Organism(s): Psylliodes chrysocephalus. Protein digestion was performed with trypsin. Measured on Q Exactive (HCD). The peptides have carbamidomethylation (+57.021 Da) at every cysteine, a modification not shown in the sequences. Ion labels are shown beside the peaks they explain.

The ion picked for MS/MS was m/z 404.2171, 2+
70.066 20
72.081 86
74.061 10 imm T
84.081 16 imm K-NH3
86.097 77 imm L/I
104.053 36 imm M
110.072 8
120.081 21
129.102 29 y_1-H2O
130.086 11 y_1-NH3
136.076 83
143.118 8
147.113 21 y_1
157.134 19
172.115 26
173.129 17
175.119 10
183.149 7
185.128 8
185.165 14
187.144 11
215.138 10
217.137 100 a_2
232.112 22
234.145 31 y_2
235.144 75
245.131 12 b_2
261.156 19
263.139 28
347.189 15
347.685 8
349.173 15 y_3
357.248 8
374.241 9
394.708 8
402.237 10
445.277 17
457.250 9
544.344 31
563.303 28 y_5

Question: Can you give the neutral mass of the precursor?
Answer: By the relation M = (m/z − 1.00728) × 2, M is 806.420 Da.

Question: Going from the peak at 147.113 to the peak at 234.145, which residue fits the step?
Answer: A residue mass of 87.032, that of serine (S), matches the observed gap of 87.032.

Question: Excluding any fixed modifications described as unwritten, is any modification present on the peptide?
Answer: No, nothing to report.

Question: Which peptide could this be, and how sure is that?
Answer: MITIDSK
Confidence in the match: very high
Other candidates: none

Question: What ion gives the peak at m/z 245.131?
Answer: What appears at m/z 245.131 is b_2, namely the first 2 residues (MI), charge 1+.